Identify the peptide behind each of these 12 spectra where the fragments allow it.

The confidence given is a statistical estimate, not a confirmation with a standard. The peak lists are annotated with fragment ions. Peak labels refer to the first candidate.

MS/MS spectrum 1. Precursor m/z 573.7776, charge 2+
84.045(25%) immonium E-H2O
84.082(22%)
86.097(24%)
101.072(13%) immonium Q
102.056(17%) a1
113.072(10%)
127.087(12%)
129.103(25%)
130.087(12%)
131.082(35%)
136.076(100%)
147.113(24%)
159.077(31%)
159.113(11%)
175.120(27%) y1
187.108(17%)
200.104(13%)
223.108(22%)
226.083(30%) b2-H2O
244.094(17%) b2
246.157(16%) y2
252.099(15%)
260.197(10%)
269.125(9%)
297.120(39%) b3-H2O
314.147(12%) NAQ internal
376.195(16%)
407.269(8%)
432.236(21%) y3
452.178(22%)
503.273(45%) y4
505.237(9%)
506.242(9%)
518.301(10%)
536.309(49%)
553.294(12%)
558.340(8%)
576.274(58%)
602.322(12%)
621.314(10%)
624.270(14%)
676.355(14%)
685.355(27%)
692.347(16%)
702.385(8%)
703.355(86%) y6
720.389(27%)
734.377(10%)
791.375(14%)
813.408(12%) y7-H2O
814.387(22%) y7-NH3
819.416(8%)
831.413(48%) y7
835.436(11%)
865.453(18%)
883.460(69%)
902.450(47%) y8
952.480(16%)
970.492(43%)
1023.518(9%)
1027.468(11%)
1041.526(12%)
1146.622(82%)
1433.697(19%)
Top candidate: ENAQEAAWAR picked at isotope +1, probability 0.90
Mods: none
Protein: Isovaleryl-CoA dehydrogenase (HWQ14_02620, A0A7H8UAR0)
Protein positions: 366-375

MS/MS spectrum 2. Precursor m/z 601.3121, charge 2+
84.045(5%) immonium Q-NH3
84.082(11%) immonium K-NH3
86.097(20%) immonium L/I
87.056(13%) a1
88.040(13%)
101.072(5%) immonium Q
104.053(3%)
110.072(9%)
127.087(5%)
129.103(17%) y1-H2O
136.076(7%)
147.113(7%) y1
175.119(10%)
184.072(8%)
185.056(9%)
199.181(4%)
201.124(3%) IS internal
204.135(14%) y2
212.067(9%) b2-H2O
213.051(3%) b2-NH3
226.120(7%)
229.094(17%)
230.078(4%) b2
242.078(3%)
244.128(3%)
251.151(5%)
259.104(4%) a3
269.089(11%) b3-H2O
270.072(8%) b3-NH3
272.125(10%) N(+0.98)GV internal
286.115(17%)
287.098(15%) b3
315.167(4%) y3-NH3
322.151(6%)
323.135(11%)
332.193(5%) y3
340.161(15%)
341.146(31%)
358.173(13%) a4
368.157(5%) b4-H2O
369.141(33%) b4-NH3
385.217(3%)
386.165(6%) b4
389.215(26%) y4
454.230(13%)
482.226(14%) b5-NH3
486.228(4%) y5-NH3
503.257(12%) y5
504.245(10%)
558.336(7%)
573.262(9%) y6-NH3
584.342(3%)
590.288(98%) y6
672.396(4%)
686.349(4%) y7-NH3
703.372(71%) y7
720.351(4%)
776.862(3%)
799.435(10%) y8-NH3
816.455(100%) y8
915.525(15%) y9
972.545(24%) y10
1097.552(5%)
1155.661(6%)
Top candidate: NN(+0.98)GVLISNGQGK, probability 0.98
Mods: deamidation on N2

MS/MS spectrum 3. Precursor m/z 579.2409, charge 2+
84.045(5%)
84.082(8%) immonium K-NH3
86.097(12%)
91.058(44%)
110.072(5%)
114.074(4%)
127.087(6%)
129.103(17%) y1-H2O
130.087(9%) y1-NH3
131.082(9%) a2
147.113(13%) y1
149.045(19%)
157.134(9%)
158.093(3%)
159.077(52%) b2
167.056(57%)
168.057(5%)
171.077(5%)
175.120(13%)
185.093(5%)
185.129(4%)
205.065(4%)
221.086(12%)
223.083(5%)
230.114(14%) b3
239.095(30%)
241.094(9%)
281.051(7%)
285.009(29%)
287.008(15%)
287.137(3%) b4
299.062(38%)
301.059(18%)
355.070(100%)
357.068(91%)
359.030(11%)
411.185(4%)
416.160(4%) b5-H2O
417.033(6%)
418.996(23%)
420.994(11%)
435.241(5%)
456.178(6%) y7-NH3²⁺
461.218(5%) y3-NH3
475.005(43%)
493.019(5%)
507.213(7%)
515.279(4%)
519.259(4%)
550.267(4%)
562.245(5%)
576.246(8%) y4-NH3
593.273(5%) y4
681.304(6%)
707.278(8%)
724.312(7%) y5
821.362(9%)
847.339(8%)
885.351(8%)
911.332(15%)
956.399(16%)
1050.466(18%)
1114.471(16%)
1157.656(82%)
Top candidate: TGAGM(+15.99)MDC(+57.02)K(+43.01)K, probability 0.85
Mods: oxidation on M5, carbamidomethylation on C8 and carbamylation on K9
Protein: Elongation factor Ts (tsf, A0ABD0BS32)
Protein positions: 16-25

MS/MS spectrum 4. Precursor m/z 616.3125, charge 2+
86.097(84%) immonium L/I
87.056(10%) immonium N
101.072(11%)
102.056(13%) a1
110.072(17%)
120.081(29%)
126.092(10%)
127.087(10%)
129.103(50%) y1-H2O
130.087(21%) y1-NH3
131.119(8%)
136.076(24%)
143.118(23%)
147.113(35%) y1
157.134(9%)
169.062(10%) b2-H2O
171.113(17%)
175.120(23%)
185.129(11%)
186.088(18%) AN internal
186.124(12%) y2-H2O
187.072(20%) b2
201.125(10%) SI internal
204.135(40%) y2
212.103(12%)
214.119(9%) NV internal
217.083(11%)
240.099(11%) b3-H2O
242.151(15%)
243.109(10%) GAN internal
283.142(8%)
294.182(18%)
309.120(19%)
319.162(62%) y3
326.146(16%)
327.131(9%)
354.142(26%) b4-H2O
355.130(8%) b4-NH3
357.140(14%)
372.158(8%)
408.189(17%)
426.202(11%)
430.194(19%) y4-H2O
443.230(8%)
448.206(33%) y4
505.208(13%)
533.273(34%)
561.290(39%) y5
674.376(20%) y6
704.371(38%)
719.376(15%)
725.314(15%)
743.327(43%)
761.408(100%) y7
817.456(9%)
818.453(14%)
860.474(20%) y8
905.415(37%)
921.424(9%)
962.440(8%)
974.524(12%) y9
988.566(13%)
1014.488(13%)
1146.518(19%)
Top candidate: EGANVSIIEN(+0.98)GK, probability 0.99
Mods: deamidation on N10

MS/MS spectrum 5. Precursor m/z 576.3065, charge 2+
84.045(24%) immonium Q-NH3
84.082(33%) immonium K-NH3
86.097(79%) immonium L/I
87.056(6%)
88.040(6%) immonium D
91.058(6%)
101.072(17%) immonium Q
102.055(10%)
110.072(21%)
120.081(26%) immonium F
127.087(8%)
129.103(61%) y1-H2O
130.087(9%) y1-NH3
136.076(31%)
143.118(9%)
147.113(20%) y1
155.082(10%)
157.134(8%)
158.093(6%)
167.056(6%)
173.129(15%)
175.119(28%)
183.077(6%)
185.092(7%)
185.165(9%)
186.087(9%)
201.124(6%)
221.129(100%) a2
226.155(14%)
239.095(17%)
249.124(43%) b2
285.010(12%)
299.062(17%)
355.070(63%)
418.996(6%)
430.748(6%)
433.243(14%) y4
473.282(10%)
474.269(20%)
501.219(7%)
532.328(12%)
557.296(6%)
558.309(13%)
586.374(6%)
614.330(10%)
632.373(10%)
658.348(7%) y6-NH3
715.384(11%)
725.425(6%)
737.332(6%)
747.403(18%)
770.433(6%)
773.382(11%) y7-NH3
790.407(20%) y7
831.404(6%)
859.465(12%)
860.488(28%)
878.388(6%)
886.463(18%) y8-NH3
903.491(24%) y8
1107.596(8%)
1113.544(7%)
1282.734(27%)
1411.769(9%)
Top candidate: TFLDAK(+43.01)GQTK, probability 0.35

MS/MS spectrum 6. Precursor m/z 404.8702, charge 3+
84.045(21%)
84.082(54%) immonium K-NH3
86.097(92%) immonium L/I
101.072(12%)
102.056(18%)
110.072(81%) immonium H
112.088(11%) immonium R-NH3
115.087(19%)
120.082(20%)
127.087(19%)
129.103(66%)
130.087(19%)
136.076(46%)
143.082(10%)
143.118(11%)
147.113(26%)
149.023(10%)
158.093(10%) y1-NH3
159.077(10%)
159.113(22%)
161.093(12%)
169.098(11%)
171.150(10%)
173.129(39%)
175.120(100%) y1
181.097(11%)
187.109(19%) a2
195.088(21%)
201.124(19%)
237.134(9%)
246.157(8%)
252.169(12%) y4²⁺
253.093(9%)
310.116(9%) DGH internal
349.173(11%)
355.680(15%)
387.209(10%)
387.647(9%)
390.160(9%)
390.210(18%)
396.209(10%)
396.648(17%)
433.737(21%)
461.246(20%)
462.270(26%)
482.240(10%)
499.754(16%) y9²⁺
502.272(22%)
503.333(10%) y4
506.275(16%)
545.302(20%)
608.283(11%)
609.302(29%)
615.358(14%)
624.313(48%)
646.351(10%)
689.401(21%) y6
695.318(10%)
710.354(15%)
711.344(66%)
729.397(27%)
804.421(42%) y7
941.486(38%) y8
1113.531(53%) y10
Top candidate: VDGHDADSIKR, probability 0.99
Mods: none
Peptide ends: one end was not made by the enzyme

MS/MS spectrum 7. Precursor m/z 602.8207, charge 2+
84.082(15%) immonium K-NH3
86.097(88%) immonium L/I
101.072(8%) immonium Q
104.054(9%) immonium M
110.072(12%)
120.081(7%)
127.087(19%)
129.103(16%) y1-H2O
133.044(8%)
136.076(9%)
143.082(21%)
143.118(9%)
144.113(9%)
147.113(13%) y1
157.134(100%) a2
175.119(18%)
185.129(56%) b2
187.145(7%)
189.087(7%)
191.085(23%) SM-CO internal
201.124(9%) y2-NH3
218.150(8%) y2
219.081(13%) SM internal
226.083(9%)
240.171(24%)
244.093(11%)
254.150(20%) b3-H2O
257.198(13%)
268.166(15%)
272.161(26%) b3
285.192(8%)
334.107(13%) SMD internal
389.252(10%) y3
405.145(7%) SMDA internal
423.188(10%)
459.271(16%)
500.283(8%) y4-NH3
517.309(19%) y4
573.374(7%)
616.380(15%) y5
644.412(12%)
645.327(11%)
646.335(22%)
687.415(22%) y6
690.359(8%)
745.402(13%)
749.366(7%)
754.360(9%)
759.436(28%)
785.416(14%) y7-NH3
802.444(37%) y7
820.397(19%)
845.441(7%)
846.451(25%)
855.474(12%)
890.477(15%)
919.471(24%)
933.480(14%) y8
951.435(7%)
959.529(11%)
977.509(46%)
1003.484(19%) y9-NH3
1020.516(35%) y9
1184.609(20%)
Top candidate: ALSMDAVQK(+43.01)AK, probability 0.90
Mods: carbamylation on K9

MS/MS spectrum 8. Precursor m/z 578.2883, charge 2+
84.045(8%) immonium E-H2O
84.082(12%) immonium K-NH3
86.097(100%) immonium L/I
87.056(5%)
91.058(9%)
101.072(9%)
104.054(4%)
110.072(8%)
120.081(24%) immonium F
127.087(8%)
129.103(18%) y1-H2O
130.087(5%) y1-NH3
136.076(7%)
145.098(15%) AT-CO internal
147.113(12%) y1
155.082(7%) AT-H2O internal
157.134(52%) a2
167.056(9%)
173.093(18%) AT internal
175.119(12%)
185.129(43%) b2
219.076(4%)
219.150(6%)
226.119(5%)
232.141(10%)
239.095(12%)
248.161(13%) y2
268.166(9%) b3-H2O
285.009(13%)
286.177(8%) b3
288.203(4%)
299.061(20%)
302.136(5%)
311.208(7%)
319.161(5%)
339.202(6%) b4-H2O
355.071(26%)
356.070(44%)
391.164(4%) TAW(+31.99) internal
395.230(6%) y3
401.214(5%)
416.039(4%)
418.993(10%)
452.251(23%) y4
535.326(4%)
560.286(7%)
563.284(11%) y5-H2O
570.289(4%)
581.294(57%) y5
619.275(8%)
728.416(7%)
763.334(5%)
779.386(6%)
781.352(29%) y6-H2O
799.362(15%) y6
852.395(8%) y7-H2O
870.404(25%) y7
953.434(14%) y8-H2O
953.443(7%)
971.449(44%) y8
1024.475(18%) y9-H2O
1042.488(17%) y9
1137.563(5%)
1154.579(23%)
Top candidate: LATAW(+31.99)EGFTK, probability 0.90
Mods: dioxidation on W5
Protein: Formate acetyltransferase (pflB, A0A7H8UJG3)
Protein positions: 8-17

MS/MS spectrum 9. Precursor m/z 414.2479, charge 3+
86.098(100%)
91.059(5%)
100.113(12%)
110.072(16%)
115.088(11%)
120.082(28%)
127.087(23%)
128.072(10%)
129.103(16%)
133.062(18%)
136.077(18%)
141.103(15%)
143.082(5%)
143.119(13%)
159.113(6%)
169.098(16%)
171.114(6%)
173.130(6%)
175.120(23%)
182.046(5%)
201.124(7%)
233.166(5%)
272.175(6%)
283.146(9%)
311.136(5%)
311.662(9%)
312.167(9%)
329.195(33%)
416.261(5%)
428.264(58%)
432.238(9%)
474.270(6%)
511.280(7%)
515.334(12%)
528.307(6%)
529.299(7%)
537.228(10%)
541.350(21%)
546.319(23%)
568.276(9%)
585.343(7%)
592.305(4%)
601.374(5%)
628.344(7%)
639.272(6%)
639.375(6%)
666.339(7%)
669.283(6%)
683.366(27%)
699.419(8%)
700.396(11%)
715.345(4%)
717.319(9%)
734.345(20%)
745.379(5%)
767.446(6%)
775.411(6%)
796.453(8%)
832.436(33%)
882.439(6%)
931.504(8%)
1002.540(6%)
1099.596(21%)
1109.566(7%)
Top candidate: none found

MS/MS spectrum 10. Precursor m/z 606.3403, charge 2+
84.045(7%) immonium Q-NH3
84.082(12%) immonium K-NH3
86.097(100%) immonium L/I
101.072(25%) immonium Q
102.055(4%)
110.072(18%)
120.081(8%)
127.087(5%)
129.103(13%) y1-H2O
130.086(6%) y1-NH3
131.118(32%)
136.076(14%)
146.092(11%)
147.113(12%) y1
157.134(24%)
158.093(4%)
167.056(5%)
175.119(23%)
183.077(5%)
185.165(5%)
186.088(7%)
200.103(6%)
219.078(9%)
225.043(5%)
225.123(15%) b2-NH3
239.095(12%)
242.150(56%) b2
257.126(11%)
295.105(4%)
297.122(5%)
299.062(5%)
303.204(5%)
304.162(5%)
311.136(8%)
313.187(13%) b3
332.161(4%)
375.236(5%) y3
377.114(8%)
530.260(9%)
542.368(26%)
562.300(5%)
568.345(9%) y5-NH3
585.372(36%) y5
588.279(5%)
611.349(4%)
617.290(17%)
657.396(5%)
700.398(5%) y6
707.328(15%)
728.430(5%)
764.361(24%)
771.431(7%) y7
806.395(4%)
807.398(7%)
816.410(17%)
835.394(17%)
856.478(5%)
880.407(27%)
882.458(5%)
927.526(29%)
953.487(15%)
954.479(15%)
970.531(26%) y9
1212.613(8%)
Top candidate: LQAQADPLGK(+43.01)K, probability 0.90
Mods: carbamylation on K10

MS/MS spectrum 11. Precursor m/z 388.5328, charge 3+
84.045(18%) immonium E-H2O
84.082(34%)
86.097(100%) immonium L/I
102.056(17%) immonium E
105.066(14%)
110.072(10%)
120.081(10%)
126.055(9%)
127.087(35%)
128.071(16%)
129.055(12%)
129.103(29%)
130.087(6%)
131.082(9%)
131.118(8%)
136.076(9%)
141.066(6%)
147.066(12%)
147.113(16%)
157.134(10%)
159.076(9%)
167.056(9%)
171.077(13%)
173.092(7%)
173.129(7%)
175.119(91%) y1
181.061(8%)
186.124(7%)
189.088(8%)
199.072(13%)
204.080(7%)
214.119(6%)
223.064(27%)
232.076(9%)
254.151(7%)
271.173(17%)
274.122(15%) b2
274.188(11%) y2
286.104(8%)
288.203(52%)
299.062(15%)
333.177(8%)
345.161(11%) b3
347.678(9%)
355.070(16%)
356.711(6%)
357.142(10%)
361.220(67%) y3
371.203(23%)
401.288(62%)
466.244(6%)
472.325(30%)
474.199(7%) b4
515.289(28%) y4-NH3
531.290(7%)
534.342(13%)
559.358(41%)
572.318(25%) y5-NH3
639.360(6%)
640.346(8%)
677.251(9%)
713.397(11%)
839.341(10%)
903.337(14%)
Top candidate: IC(+57.02)AETGK(+43.01)SVR, probability 0.90
Mods: carbamidomethylation on C2 and carbamylation on K7

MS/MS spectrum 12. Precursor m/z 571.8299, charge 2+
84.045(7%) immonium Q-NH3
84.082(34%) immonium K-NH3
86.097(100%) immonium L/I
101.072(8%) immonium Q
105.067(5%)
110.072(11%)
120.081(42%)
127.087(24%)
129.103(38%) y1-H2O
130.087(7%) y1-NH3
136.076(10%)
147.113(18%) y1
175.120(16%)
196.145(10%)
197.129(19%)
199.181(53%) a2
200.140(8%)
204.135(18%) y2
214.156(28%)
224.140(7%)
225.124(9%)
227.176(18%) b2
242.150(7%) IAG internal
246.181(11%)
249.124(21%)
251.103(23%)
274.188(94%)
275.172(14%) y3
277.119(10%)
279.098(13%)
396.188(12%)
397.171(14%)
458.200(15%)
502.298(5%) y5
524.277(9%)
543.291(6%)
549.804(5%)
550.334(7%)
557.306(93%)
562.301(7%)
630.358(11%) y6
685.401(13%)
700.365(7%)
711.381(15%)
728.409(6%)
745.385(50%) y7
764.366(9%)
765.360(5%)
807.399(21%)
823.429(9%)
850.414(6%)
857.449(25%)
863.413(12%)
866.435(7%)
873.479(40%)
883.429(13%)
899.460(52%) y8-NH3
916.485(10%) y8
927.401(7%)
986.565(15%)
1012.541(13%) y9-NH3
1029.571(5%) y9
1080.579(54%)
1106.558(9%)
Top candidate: ILK(+43.01)DQNIAGK, probability 0.90
Mods: carbamylation on K3

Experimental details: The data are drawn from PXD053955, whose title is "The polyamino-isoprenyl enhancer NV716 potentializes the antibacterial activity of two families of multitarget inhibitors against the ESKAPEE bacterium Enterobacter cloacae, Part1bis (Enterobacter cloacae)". This one is from Enterobacter cloacae. The proteins were cleaved with trypsin. The experiment used Q Exactive Plus as its mass spectrometer. Charge deconvolution was applied to those fragments whose charge was readable.